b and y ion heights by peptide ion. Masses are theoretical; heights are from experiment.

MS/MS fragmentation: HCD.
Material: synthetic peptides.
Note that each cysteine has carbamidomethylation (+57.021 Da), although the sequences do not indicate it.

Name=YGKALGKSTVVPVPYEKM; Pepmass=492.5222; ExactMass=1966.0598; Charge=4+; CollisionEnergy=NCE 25
[150.058, 3] (y1);
[221.092, 1] (b2);
[278.153, 4] (y2);
[334.160, 43] (y5^2);
[349.187, 1] (b3);
[368.885, 2] (b11^3);
[401.236, 8] (b12^3);
[407.196, 4] (y3);
[420.224, 2] (b4);
[432.220, 3] (y7^2);
[453.756, 1] (b9^2);
[481.754, 1] (y8^2);
[503.290, 22] (b10^2);
[533.308, 8] (b5);
[552.824, 100] (b11^2);
[570.259, 5] (y4);
[590.330, 1] (b6);
[601.351, 16] (b12^2);
[650.885, 9] (b13^2);
[667.312, 61] (y5);
[689.376, 1] (y12^2);
[718.425, 1] (b7);
[766.380, 1] (y6);
[863.433, 3] (y7);
[906.504, 1] (b9);
[1005.573, 1] (b10);
[1104.641, 1] (b11)

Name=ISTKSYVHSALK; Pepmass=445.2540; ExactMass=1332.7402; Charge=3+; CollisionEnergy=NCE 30
[147.113, 58] (y1);
[201.123, 25] (b2);
[260.197, 18] (y2);
[278.166, 16] (y5^2);
[327.700, 2] (y6^2);
[331.234, 10] (y3);
[390.219, 2] (b7^2);
[418.266, 36] (y4);
[452.748, 14] (y8^2);
[458.748, 9] (b8^2);
[502.264, 12] (b9^2);
[516.795, 38] (y9^2);
[517.298, 25] (b5);
[537.783, 16] (b10^2);
[555.325, 39] (y5);
[567.319, 26] (y10^2);
[594.325, 6] (b11^2);
[610.835, 100] (y11^2);
[654.393, 17] (y6);
[680.361, 5] (b6);
[779.430, 8] (b7);
[817.457, 19] (y7);
[904.489, 75] (y8);
[1032.584, 8] (y9);
[1074.558, 6] (b10)

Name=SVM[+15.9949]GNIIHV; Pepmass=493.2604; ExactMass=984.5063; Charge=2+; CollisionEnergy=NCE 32
[118.086, 7] (y1);
[187.108, 48] (b2);
[255.145, 100] (y2);
[334.143, 9] (b3);
[400.210, 19] (y7^2);
[449.744, 5] (y8^2);
[481.313, 6] (y4);
[505.208, 2] (b5);
[595.356, 9] (y5);
[652.378, 49] (y6);
[799.413, 69] (y7)

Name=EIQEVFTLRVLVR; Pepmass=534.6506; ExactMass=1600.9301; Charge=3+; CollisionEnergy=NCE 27
[175.119, 3] (y1);
[243.134, 6] (b2);
[321.724, 2] (y5^2);
[371.193, 2] (b3);
[378.266, 3] (y6^2);
[428.790, 17] (y7^2);
[500.235, 1] (b4);
[502.324, 63] (y8^2);
[551.858, 46] (y9^2);
[616.380, 89] (y10^2);
[680.409, 100] (y11^2);
[736.951, 2] (y12^2)

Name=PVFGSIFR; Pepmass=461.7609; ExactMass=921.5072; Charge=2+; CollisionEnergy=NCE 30
[175.119, 3] (y1);
[197.128, 38] (b2);
[322.187, 1] (y2);
[344.197, 4] (b3);
[363.700, 1] (y6^2);
[401.218, 1] (b4);
[413.235, 1] (y7^2);
[435.271, 1] (y3);
[488.250, 1] (b5);
[522.303, 3] (y4);
[579.325, 22] (y5);
[601.334, 1] (b6);
[726.393, 100] (y6);
[825.462, 19] (y7)

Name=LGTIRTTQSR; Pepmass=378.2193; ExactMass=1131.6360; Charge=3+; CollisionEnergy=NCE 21
[171.113, 4] (b2);
[175.119, 1] (y1);
[262.151, 1] (y2);
[271.176, 1] (b5^2);
[272.160, 1] (b3);
[374.707, 2] (y6^2);
[390.210, 1] (y3);
[431.249, 5] (y7^2);
[479.769, 1] (b9^2);
[481.773, 29] (y8^2);
[491.257, 1] (y4);
[510.283, 100] (y9^2);
[592.305, 1] (y5)

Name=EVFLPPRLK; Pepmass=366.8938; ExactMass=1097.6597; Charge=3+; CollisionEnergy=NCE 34
[147.113, 13] (y1);
[229.118, 3] (b2);
[257.179, 5] (y4^2);
[260.197, 5] (y2);
[305.705, 71] (y5^2);
[362.247, 2] (y6^2);
[416.298, 5] (y3);
[513.351, 100] (y4);
[610.404, 81] (y5);
[723.488, 3] (y6)

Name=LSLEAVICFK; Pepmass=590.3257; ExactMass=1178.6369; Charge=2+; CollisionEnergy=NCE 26
[147.113, 4] (y1);
[201.123, 42] (b2);
[294.181, 9] (y2);
[314.207, 6] (b3);
[433.726, 1] (y7^2);
[443.250, 15] (b4);
[454.212, 26] (y3);
[490.268, 28] (y8^2);
[514.287, 7] (b5);
[533.784, 2] (y9^2);
[567.296, 48] (y4);
[613.356, 9] (b6);
[666.364, 47] (y5);
[726.440, 3] (b7);
[737.401, 100] (y6);
[866.444, 84] (y7);
[979.528, 56] (y8);
[1066.560, 39] (y9)

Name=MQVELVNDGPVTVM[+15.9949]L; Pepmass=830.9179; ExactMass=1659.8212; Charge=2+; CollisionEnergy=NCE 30
[132.102, 4] (y1);
[260.106, 45] (b2);
[279.137, 100] (y2);
[359.175, 20] (b3);
[378.206, 15] (y3);
[479.253, 11] (y4);
[488.217, 21] (b4);
[601.301, 27] (b5);
[675.375, 6] (y6);
[700.370, 29] (b6);
[732.396, 6] (y7);
[814.413, 3] (b7);
[847.423, 2] (y8);
[929.440, 6] (b8);
[961.466, 5] (y9);
[986.461, 8] (b9);
[1182.582, 3] (b11);
[1283.630, 2] (b12)